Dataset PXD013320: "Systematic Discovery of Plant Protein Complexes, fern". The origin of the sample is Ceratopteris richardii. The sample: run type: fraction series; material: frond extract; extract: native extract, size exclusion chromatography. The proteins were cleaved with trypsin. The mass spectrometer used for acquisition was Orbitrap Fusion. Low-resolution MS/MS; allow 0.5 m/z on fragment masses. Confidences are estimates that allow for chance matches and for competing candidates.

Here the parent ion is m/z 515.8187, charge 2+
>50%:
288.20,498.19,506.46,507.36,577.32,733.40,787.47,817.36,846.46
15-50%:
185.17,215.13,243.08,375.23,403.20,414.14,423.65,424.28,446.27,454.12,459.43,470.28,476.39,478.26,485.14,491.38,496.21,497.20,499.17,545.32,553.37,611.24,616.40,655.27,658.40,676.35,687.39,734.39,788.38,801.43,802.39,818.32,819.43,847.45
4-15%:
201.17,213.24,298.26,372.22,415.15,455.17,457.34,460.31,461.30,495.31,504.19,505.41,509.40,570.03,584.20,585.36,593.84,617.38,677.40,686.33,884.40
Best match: IALGVVPAYK
Certainty: 99%
Molecular formula: C50H83N11O12
Calculated mass: 1029.6223 Da
Mass error: +0.6 ppm
Explained intensity: 29%
Bond coverage: 6 of 9
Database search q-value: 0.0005
Protein match: Carbamoyl phosphate synthase arginine-specific large chain, chloroplastic (KP509_04G106800, A0A8T2V0C5)
Location: 645-654
Neutral mass: 1029.623 Da
Ions assigned: b2 at 185.17 | b3 at 298.26 | y8++ at 423.65 | y9++ at 459.43 | y4 at 478.26 | parent-H2O++ at 506.46 | b6 at 553.37 | y5 at 577.32 | y6 at 676.35 | y6 iso1 at 677.40 | y7 at 733.40 | y7 iso1 at 734.39 | y8 at 846.46 | y8 iso1 at 847.45